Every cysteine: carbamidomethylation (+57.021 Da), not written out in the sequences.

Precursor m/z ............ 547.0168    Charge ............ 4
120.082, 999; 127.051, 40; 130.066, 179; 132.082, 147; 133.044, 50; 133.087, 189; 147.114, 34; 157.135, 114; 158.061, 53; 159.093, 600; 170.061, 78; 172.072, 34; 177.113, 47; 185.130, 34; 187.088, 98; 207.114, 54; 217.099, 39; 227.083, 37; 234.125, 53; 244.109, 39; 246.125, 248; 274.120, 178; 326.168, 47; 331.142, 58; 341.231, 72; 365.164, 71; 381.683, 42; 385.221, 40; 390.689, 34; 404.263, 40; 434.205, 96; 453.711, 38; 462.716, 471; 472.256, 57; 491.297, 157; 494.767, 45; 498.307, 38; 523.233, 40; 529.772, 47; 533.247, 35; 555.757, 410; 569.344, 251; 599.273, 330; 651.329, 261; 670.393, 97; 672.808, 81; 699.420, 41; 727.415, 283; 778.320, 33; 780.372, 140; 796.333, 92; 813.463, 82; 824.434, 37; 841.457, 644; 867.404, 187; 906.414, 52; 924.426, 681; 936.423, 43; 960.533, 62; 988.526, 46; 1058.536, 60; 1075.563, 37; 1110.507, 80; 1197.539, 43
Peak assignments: 147.114 = y1; 404.263 = y3; 491.297 = y4; 651.329 = y5; 326.168 = y5++; 780.372 = y6; 390.689 = y6++; 867.404 = y7; 434.205 = y7++; 924.426 = y8; 462.716 = y8++; 1110.507 = y9; 555.757 = y9++; 1197.539 = y10; 599.273 = y10++; 672.808 = y11++; 185.130 = b2; 341.231 = b3; 569.344 = b5; 670.393 = b6; 727.415 = b7; 841.457 = b8; 988.526 = b9; 494.767 = b9++; 1075.563 = b10; 381.683 = y6-H2O++; 906.414 = y8-H2O; 453.711 = y8-H2O++; 824.434 = b8-NH3; 1058.536 = b10-NH3; 529.772 = b10-NH3++; 157.135 = a2; 699.420 = a7; 813.463 = a8; 960.533 = a9; 172.072 = int GN; 244.109 = int WG; 246.125 = int SW-CO; 274.120 = int SW; 331.142 = int SWG; 385.221 = int RLD; 498.307 = int LRLD; 120.082 = Imm-F; 133.044 = Imm-C(cam); 159.093 = Imm-W
ID: ALRLDTGNFSWGSECSTRK
Estimated confidence: high, 99%
Alternatives: nothing close
Modified residues: only the fixed ones
Elemental formula: C92H145N29O31S
Calculated monoisotopic mass: 2184.0382 Da
Bonds covered: 15 of 18
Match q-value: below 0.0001
Observed mass: 2184.038 Da

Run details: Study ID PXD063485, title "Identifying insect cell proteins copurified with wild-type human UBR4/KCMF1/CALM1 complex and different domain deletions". In terms of species, the sample is from Trichoplusia ni. Conditions of this sample: strain: High Five cells; material: purified recombinant human UBR4/KCMF1/CALM1 complex with copurified insect proteins; extract: HisTrap affinity and size-exclusion purification. Proteolysis: trypsin. The measurements used Orbitrap Exploris 480 as the mass spectrometer and HCD for fragmentation.